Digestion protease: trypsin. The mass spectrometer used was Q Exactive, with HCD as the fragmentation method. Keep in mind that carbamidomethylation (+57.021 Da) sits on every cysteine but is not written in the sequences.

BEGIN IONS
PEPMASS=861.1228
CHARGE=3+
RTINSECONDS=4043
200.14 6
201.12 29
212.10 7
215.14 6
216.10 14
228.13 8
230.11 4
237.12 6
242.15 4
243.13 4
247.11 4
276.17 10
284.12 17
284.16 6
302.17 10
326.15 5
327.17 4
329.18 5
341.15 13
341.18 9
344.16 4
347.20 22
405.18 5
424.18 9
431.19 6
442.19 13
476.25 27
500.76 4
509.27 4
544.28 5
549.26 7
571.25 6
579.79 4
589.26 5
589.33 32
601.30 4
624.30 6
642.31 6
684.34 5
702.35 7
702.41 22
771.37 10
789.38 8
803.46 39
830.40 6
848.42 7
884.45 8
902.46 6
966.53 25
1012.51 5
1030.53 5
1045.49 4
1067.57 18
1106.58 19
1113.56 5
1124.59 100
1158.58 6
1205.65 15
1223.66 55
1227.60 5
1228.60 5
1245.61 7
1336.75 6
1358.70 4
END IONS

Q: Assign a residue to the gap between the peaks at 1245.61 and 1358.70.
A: Gap of 113.09 observed, consistent with residue mass 113.08 for leucine or isoleucine (L/I).

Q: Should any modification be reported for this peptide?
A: Modifications to report: none.

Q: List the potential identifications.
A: SITGPADFIQTNIVGTYTLLEATR
Confidence in the match: near certain, 99%
Not ruled out: nothing close

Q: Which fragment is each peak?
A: 1124.59 y10; 1223.66 y11; 803.46 y7; 589.33 y5; 201.12 b2; 476.25 y4; 966.53 y8; 347.20 y3; 702.41 y6; 1106.58 y10-H2O; 1067.57 y9; 284.12 internal-PAD; 1205.65 y11-H2O; 216.10 internal-TN; 341.15 internal-GPAD; 276.17 y2; 302.17 b3; 771.37 b8-H2O; 341.18 b4-H2O; 789.38 b8; 228.13 internal-NI; 884.45 b9-H2O; 1245.61 b12; 215.14 internal-IT; 284.16 b3-H2O; 431.19 internal-PADF; 902.46 b9; 200.14 internal-NI-CO; 624.30 b7-H2O; 642.31 b7; 1336.75 y12; 1228.60 b12-H2O 13C; 1113.56 b11-H2O; 329.18 internal-TNI; 1030.53 b10; 326.15 internal-QTN-H2O; 544.28 internal-PADFI; 1227.60 b12-H2O; 1012.51 b10-H2O; 242.15 internal-IQ; 243.13 internal-LE; 1358.70 b13; 344.16 internal-QTN; 509.27 b6-H2O; 327.17 internal-TGPA; 230.11 y4-NH3(2+)

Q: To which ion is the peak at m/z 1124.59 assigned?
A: That peak, m/z 1124.59, is y10: the last 10 residues (GTYTLLEATR), charge 1+.

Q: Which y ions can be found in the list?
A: y2, y3, y4, y5, y6, y7, y8, y9, y10, y11 and y12.

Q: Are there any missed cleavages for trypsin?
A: Count: 0.